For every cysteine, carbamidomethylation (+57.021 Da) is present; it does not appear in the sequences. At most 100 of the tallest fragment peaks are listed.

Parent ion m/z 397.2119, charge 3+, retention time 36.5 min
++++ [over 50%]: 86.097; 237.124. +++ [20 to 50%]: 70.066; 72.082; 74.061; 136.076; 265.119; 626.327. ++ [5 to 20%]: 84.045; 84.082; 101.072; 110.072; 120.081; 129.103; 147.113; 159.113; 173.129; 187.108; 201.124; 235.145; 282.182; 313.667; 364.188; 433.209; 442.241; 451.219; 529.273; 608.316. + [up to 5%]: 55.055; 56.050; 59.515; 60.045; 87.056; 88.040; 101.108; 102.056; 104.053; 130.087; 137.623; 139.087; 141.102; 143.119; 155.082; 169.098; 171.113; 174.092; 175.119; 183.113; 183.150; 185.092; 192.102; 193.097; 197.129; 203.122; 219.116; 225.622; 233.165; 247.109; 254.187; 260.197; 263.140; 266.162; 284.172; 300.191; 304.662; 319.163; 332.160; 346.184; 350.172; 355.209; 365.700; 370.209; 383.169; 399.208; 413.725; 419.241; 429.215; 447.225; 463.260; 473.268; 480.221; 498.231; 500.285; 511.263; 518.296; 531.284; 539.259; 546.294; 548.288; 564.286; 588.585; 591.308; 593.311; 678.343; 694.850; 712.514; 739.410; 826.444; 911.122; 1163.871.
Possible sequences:
1) TYVSLPSSAHK, 99%
Modifications: none
Molecular formula: C53H84N14O17
Calculated mass: 1188.6139 Da
Backbone bonds with an ion: 9 of 10
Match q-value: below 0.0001
From protein: Cytoplasmic protein (CNAG_06905, J9VL36)
Protein positions: 33-43
Species: Cryptococcus neoformans
Matched peaks: 237.12 a2 | 86.10 L/I immonium | 70.07 P immonium | 626.33 y6 | 72.08 V immonium | 265.12 b2 | 74.06 y1^2+ | 136.08 Y immonium | 173.13 internal-SL-CO | 282.18 internal-VSL-H2O | 313.67 y6^2+ | 235.15 internal-YV-CO | 187.11 internal-VS | 529.27 y5 | 110.07 H immonium | 84.08 K-NH3 immonium | 129.10 y1-H2O | 147.11 y1 | 201.12 internal-SL | 608.32 y6-H2O | 433.21 b4-H2O | 159.11 internal-VS-CO | 364.19 b3 | 442.24 y4 | 451.22 b4 | 480.22 internal-PSSAH | 304.66 y6-H2O^2+ | 370.21 y7^2+ | 60.05 S immonium | 263.14 internal-YV | 169.10 internal-VS-H2O | 284.17 y2 | 826.44 y8 | 511.26 y5-H2O | 350.17 internal-YVS | 130.09 y1-NH3 | 739.41 y7 | 463.26 y9^2+ | 185.09 internal-PS | 383.17 internal-SSAH | 266.16 y2-H2O | 332.16 internal-YVS-H2O | 355.21 y3 | 413.73 y8^2+ | 247.11 b2-H2O | 101.11 K immonium | 546.29 b5-H2O | 300.19 internal-VSL | 183.11 internal-SL-H2O

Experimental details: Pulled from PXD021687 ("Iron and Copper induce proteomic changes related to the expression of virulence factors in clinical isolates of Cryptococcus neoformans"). Source species: Cryptococcus neoformans VNI. The sample: strain: clinical isolate 2807 (VNI); material: cytoplasmic protein extract of yeast cells; medium: minimal medium. Protease: trypsin. Data acquired on Q Exactive HF.